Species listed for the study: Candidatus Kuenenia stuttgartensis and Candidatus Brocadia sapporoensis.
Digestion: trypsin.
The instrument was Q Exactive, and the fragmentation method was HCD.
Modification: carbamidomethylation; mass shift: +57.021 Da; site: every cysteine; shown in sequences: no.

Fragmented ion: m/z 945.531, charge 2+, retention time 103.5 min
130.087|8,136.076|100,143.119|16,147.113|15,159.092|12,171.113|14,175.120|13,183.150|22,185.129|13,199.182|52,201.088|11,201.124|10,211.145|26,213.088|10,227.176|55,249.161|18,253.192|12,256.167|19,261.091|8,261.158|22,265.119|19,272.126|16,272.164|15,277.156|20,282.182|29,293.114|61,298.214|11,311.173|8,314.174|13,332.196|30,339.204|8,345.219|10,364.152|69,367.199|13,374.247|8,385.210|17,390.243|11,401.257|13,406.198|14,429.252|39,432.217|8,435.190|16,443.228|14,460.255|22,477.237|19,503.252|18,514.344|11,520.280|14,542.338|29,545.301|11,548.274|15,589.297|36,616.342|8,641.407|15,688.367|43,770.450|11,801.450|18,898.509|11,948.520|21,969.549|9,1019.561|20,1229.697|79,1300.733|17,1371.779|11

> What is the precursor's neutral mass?
The value is 1889.047 Da, the product of (m/z − 1.00728) and 2.

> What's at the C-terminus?
Lysine, symbol K.

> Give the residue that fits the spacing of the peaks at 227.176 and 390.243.
Spacing 163.067 -> tyrosine (Y), residue mass 163.063.

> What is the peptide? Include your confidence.
LLYEAAPLAFIVEQAGGK (0.99)

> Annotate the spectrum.
y1-NH3 (130.087); immonium Y (136.076); y1 (147.113); int(PL-CO) (183.150); int(LA) (185.129); a2 (199.182); int(EA) (201.088); int(PL) (211.145); b2 (227.176); int(LY-CO) (249.161); y3 (261.158); int(YE-CO) (265.119); int(EAA) (272.126); int(LY) (277.156); int(APL) (282.182); int(YE) (293.114); y4 (332.196); int(YEA) (364.152); b3 (390.243); int(LYE) (406.198); int(PLAF) (429.252); int(YEAA) (435.190); y5-NH3 (443.228); y5 (460.255); int(LYEA) (477.237); int(PLAFI) (542.338); y6 (589.297); int(PLAFIV) (641.407); y7 (688.367); y8 (801.450); y9 (948.520); y10 (1019.561); y12 (1229.697); y13 (1300.733); y14 (1371.779)

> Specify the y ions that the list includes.
y1, y3, y4, y5, y6, y7, y8, y9, y10, y12, y13 and y14.

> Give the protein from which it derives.
Fructose-1,6-bisphosphatase class 1 (fbp, Q1PYS0, Kuenenia stuttgartiensis), residues 281 to 298.

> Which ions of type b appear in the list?
b2 and b3.